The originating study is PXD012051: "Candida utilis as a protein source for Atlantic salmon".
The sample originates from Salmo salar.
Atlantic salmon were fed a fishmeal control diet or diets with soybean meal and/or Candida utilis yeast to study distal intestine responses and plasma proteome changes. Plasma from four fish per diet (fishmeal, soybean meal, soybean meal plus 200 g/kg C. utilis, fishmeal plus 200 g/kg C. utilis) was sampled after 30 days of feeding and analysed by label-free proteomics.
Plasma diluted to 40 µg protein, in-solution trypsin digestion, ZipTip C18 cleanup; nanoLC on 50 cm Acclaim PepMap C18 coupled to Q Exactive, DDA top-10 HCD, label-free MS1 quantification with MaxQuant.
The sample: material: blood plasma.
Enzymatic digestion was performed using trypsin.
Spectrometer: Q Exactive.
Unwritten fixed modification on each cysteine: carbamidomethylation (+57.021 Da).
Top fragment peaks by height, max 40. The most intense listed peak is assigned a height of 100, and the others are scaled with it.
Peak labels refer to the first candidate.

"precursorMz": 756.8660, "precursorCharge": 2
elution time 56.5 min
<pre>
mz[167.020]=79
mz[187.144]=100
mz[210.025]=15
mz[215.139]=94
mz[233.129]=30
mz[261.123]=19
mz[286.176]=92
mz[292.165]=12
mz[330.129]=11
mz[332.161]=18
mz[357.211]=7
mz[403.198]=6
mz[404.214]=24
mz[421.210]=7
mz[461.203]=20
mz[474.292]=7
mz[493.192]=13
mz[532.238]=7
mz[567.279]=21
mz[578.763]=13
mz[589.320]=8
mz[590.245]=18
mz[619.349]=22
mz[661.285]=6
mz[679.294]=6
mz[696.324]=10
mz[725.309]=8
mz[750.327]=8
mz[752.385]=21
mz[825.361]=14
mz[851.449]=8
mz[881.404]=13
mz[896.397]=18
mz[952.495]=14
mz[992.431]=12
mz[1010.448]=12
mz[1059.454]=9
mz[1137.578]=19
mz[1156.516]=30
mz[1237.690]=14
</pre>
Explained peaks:
| m/z | ion |
|---|---|
| 187.144 | a_2 |
| 215.139 | b_2 |
| 233.129 | int(PY-CO) |
| 261.123 | int(PY) |
| 286.176 | b_3 |
| 292.165 | int(YK) |
| 330.129 | int(AEE) |
| 332.161 | int(APY) |
| 357.211 | b_4 |
| 403.198 | int(AAPY) |
| 404.214 | y_3 |
| 421.210 | int(EYK) |
| 461.203 | int(PYAE) |
| 493.192 | int(YAEE) |
| 567.279 | y_4 |
| 578.763 | y_9^2 |
| 590.245 | int(PYAEE) |
| 679.294 | y_5-NH3 |
| 696.324 | y_5 |
| 825.361 | y_6 |
| 896.397 | y_7 |
| 1059.454 | y_8 |
| 1156.516 | y_9 |
Best candidate: TLAAPYAEEYKEQ
How sure: 99%
Close rivals: none in contention
PTMs: none | Formula: C68H101N15O24 | Termini: one end was not made by the enzyme